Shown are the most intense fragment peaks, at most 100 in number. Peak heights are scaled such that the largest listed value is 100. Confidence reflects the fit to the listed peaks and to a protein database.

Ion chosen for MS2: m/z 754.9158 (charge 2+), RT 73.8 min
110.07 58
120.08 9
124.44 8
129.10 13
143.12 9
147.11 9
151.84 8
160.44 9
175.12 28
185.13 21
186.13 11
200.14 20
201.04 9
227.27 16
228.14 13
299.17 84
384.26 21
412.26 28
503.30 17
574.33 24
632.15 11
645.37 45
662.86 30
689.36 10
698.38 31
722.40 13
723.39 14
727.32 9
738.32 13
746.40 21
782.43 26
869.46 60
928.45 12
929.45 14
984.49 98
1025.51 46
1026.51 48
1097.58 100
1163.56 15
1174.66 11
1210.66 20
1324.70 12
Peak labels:
| m/z | ion |
|---|---|
| 110.07 | immonium H |
| 175.12 | y1 |
| 185.13 | b2 |
| 200.14 | internal-NI-CO |
| 228.14 | internal-NI |
| 299.17 | b3 |
| 384.26 | a4 |
| 412.26 | b4 |
| 503.30 | y4 |
| 574.33 | y5 |
| 645.37 | y6 |
| 662.86 | y12²⁺ |
| 689.36 | y13-H2O²⁺ |
| 698.38 | y13²⁺ |
| 746.40 | parent-NH3²⁺ |
| 782.43 | y7 |
| 869.46 | y8 |
| 984.49 | y9 |
| 1097.58 | y10 |
| 1210.66 | y11 |
| 1324.70 | y12 |
Hits:
1) IANILDSHAATLNR: 99%
Mods: none
Molecular formula: C64H109N21O21
Monoisotopic mass: 1507.8107 Da
Mass error: +4.2 ppm
Explained intensity: 72%
Bonds covered: 11 of 13
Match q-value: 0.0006
Observed mass: 1507.817 Da
Order taken from the database: T11-N13

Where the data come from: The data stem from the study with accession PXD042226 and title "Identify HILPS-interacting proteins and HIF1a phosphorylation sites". The sample was obtained from Homo sapiens. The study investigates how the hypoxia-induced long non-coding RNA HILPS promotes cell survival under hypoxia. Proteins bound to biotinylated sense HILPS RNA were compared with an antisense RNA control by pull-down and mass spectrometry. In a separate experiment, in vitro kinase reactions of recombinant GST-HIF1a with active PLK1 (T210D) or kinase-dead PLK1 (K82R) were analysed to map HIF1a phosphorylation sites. Proteolysis: trypsin. Spectra were recorded on Q Exactive using HCD fragmentation.